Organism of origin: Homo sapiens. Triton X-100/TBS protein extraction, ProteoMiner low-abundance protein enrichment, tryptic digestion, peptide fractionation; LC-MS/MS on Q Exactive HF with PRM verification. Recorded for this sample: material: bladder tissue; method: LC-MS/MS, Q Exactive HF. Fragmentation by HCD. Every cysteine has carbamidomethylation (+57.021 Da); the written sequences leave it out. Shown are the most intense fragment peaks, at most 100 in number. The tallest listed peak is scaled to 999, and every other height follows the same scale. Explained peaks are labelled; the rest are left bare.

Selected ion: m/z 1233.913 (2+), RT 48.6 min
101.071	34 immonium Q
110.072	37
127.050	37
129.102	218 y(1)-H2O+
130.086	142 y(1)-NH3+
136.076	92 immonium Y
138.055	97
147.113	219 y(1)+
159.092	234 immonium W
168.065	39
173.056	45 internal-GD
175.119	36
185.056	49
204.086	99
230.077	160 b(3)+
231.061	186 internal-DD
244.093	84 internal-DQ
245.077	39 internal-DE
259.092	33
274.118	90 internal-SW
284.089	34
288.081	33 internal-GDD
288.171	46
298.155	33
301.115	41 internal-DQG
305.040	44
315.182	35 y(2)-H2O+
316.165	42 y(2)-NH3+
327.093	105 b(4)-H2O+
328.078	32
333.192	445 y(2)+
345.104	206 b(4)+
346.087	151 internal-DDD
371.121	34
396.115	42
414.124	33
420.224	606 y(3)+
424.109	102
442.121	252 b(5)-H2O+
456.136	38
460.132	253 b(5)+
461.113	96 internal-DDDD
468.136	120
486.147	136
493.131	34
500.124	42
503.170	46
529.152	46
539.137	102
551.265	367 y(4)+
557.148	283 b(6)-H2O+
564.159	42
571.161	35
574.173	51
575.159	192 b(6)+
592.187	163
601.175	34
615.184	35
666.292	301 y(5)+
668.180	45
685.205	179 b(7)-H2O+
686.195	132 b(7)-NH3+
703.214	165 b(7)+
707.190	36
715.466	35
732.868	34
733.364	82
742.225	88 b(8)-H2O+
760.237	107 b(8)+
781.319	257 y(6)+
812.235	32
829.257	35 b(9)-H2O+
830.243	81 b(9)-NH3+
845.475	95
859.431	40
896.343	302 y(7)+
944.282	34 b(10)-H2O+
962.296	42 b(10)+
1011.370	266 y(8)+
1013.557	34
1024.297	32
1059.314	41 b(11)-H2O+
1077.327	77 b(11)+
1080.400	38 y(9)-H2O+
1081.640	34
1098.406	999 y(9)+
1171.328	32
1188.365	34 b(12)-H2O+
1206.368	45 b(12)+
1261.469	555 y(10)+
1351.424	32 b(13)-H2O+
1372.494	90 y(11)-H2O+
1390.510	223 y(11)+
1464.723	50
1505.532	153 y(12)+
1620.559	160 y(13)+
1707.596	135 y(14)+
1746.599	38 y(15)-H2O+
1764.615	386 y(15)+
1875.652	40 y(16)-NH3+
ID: GGDDDDQGSDDEYSDDDDMSWK (almost certain)
Molecular formula: C96H131N25O50S; Calculated mass: 2465.8197 Da; Share of listed intensity explained: 81%; Bonds covered: 19 of 21; From protein: Cullin-associated NEDD8-dissociated protein 1 (CAND1, Q86VP6); Position in protein: 327-348; Species: Homo sapiens; Observed mass: 2465.811 Da